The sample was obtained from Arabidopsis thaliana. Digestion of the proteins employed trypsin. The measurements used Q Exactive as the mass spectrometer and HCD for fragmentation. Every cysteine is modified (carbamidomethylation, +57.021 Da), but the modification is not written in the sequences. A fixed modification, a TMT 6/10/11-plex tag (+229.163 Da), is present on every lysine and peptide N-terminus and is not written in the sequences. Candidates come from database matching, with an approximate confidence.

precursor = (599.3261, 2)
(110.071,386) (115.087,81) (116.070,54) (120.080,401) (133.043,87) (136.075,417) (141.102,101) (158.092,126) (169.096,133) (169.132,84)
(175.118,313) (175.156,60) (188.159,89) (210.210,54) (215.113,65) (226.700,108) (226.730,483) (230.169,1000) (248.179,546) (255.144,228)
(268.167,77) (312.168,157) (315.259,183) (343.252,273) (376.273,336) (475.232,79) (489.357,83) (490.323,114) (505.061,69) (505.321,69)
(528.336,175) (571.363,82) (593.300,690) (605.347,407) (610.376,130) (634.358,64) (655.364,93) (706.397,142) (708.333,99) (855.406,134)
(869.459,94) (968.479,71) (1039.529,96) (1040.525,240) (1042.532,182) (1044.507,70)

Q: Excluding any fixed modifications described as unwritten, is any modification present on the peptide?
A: Yes. What should be reported: deamidation on N3.

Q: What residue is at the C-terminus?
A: R, that is, arginine.

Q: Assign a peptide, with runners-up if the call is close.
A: IFN(deam)TYGPR, high, 99%

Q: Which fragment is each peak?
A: intact tag 230.17, y5 593.30, Imm-Y 136.08, b3 605.35, Imm-F 120.08, y1 175.12, b1 343.25, y2-NH3 255.14, a1 315.26, y3-NH3 312.17, b4 706.40, y7 855.41, y1-NH3 158.09, b2 490.32, y6 708.33, b5 869.46, y4-NH3 475.23

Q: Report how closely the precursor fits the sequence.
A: The deviation from the calculated m/z of 599.3269 is -1.3 ppm.

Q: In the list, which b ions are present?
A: b1, b2, b3, b4 and b5.